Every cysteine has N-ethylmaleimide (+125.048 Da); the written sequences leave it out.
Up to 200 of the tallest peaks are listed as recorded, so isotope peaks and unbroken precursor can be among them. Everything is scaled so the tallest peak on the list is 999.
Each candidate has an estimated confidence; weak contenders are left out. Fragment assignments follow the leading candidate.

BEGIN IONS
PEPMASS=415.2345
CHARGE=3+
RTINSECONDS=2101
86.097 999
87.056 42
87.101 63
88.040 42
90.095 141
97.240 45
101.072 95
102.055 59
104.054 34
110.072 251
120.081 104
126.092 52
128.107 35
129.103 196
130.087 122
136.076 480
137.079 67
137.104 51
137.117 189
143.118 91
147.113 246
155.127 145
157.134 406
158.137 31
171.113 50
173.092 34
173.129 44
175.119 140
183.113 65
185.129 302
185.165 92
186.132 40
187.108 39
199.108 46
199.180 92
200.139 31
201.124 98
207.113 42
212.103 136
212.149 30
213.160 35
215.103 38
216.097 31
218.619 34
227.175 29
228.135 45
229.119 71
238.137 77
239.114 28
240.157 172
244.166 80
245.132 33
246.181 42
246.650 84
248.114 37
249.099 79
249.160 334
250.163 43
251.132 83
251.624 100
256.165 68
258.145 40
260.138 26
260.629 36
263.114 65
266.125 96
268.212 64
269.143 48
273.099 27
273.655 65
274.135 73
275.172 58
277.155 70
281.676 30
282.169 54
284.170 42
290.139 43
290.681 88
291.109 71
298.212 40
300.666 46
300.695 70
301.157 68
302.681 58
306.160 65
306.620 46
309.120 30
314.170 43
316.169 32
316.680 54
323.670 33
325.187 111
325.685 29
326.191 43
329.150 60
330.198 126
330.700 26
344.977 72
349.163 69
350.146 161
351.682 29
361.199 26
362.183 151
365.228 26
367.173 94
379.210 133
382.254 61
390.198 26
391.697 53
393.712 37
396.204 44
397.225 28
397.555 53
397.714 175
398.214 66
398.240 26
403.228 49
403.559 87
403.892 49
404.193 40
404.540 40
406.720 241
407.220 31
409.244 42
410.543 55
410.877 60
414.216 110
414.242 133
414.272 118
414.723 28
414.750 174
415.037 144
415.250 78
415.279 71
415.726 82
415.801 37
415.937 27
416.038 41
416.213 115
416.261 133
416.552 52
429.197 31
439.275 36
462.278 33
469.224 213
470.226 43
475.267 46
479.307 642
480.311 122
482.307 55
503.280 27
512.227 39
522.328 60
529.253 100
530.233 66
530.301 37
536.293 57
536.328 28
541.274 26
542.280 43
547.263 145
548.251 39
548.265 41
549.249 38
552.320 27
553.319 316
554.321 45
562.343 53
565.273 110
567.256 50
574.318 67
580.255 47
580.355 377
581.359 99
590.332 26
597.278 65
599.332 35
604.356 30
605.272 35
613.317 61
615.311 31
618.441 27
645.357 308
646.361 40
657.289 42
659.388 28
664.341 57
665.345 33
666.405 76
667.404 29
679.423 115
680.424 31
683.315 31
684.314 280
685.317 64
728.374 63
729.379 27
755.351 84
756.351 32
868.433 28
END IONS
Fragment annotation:
86.10 → immonium L/I
87.06 → immonium N
87.10 → immonium L/I M+1
101.07 → a1
110.07 → immonium H
137.12 → y1-H2O
155.13 → y1
240.16 → y4++
248.11 → b2-H2O
249.10 → b2-NH3
266.13 → b2
268.21 → y2
274.14 → b5-H2O++
281.68 → y5-H2O++
282.17 → y5-NH3++
290.68 → y5++
323.67 → b6-H2O++
325.19 → int PNL
326.19 → int PNL M+1
349.16 → b3-H2O
350.15 → b3-NH3
365.23 → y3-NH3
367.17 → b3
382.25 → y3
462.28 → y4-NH3
479.31 → y4
480.31 → y4 M+1
547.26 → b5-H2O
548.25 → b5-NH3
548.27 → b5-H2O M+1
562.34 → y5-H2O
565.27 → b5
580.36 → y5
581.36 → y5 M+1
664.34 → b6
665.35 → b6 M+1
679.42 → y6
680.42 → y6 M+1
Candidate sequences: {"QHTPTVTPNLK(+8)": 0.99}
PTMs: a heavy SILAC label on K11
Chemical formula: C48[13C]6H90N14[15N]2O17
Precursor mass error: +0.4 ppm
From protein: Host cell factor (Hcf, Q9V4C8)
Protein's organism: Drosophila melanogaster

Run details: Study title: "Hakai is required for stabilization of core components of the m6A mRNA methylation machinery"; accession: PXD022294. Material from Drosophila melanogaster was analysed. The sample: strain: S2R+; material: cells; silac mix: Hakai knockdown (heavy) vs lacZ control knockdown (light), forward. Enzyme: trypsin. Fragmentation by HCD; spectra measured on Q Exactive Plus.